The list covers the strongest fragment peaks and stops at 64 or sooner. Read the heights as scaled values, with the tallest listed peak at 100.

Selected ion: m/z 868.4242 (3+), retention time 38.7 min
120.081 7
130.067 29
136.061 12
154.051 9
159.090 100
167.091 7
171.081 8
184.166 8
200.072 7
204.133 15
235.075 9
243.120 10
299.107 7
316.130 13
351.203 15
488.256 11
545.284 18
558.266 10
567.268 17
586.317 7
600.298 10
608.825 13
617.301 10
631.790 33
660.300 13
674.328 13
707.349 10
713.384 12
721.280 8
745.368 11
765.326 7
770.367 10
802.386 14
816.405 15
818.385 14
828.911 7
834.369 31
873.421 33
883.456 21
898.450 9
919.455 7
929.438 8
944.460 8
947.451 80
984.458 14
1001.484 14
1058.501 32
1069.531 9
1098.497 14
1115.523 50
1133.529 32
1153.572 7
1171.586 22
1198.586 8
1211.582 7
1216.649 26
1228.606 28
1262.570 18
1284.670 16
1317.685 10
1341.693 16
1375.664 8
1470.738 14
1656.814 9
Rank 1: SM[+15.9949]GGKEDLIWELLNQAQEH[+57.0215]FGK (confidence 0.70); alternatively SM[+15.9949]GGKEDLIWELLNQAQE[+57.0215]HFGK (confidence 0.05)
The peaks do not settle the modification site.
Peak labels (top candidate): immonium W 159.090 | b9 947.451 | y9 1115.523 | b11^2 631.790 | y7 873.421 | b10 1133.529 | b8 834.369 | y10 1228.606 | b9-CH4SO 883.456 | b11 1262.570 | y4 545.284 | b10^2 567.268 | y11 1341.693 | y2 204.133 | y3 351.203 | y8-NH3 984.458 | y12 1470.738 | y9-NH3 1098.497 | y6 802.386 | y8 1001.484 | y5 674.328 | int. WE 316.130 | b8-CH4SO 770.367 | y9^2 558.266 | b10-CH4SO 1069.531 | b2 235.075 | y13 1656.814 | b7 721.280 | b12 1375.664 | b9-H2O 929.438 | a9 919.455 | immonium F 120.081 | y13^2 828.911 | y10-NH3 1211.582

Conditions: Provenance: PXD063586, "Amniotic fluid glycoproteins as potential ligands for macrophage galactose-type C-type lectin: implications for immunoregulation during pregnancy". Sample organism: Homo sapiens. Enzyme: trypsin. The measurements were made on Orbitrap Exploris 480.